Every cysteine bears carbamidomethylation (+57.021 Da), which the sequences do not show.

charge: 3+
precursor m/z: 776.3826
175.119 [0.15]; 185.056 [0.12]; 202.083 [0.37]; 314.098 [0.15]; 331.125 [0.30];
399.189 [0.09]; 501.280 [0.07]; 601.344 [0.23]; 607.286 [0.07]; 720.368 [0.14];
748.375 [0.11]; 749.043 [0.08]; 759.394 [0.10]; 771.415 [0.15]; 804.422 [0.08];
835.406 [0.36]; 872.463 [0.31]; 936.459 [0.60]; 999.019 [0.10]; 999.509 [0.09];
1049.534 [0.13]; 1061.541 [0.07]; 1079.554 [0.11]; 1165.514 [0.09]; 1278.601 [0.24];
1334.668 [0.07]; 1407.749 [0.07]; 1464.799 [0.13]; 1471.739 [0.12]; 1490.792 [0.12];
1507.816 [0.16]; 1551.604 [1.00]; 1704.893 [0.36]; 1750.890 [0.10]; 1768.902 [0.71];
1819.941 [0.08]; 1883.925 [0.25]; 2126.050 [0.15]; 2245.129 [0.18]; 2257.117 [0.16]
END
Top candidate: SNELDPVTHGDLITSM[Oxidation]GQLQR
How sure: 0.99
Also possible: none
PTMs: oxidation on M16
Precursor error: +1.6 ppm
Explained intensity: 62%
Bonds covered: 13 of 20
Neutral mass: 2326.126 Da
Stretches of unproven order: S1-N2, P6-T8, G10-D11, G17-Q20
Annotated peaks: {"y1": 175.119, "y5": 601.344, "y6": 748.375, "y7": 835.406, "y8": 936.459, "y9": 1049.534, "y12": 1334.668, "y13": 1471.739, "y16": 1768.902, "y17": 1883.925, "y18(2+)": 999.019, "y19": 2126.050, "b2": 202.083, "b3": 331.125, "b11": 1165.514, "b12": 1278.601, "y7-64": 771.415, "y8-64": 872.463, "y16-18": 1750.890, "y17-64": 1819.941, "b2-17": 185.056, "b3-17": 314.098, "internal PVTHGD": 607.286}

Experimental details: Species sampled: Enterobacter cloacae. Conditions of this sample: strain: ATCC 23355; material: cell lysate; extract: streptavidin enrichment of click-labelled proteins. Digestion: trypsin. These spectra were measured on Q Exactive Plus. Note that fragments of known charge are reported as if singly charged.